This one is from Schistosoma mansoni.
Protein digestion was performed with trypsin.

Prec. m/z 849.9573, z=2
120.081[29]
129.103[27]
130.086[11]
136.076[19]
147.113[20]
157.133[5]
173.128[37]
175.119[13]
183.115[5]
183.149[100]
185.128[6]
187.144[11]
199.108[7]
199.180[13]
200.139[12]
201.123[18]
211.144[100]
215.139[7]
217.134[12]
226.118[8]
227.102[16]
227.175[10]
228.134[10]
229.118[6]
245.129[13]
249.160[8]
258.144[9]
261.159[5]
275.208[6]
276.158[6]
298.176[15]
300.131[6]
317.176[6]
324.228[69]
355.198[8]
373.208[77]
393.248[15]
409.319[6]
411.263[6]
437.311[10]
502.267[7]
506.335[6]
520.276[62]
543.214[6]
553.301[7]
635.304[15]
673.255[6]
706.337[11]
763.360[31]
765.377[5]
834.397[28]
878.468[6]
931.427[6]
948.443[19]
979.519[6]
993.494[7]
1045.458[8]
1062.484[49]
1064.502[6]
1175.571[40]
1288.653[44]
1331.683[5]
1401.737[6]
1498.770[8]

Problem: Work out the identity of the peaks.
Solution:
120.081: F immonium
129.103: y1-H2O
130.086: y1-NH3
147.113: y1
173.128: a2
183.115: b2-H2O
183.149: IP-CO internal
199.108: PE-CO internal
199.180: IL-CO internal
200.139: IN-CO internal
201.123: b2
211.144: IP internal
217.134: FP-CO internal
227.102: PE internal
227.175: IL internal
228.134: IN internal
245.129: FP internal
258.144: y2-H2O
276.158: y2
298.176: b3
300.131: NNA internal
324.228: IPI internal
355.198: y3-H2O
373.208: y3
393.248: b4-H2O
411.263: b4
437.311: IPIL internal
502.267: y4-H2O
506.335: b5-H2O
520.276: y4
635.304: y5
706.337: y6
763.360: y7
834.397: y8
948.443: y9
1045.458: y10-NH3
1062.484: y10
1175.571: y11
1288.653: y12
1401.737: y13

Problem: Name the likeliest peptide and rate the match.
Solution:
- SIPILINNAGADFPEK, 99%